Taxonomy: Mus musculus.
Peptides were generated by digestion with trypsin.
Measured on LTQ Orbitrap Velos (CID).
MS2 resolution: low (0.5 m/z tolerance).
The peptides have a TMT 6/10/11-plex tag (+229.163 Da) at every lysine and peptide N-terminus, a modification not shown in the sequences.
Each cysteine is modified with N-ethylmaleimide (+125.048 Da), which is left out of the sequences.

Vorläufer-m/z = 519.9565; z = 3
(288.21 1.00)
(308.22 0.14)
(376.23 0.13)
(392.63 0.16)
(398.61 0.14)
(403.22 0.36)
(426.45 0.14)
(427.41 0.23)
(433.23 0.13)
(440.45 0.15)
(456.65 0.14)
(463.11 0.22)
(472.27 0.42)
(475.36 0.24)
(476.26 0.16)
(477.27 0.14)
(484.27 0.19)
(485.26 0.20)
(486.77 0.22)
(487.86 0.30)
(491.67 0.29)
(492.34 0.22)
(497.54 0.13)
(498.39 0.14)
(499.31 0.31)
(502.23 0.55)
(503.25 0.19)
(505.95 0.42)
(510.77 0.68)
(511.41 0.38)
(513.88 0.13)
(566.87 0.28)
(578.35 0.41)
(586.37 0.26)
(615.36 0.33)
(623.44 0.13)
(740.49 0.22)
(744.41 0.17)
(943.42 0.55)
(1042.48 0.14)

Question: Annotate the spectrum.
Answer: y2 288.21, y3 403.22, y5 615.36, y5 2+ 308.22, y6 744.41, y7 2+ 486.77, b3 499.31, b4 586.37, b6 943.42, b6 2+ 472.27, b8 2+ 578.35, y4-H2O 498.39, b7 or y8-NH3 1042.48

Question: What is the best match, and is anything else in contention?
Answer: LGVSCEVIDLR
Confidence: confident

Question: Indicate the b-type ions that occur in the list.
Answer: b3, b4, b6 and b8.

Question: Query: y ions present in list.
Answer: y2, y3, y5, y6 and y7.

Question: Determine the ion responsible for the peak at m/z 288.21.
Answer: The annotation at m/z 288.21 is y2, which stands for the last 2 residues (LR), charge 1+.

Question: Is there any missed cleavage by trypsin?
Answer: No missed cleavages.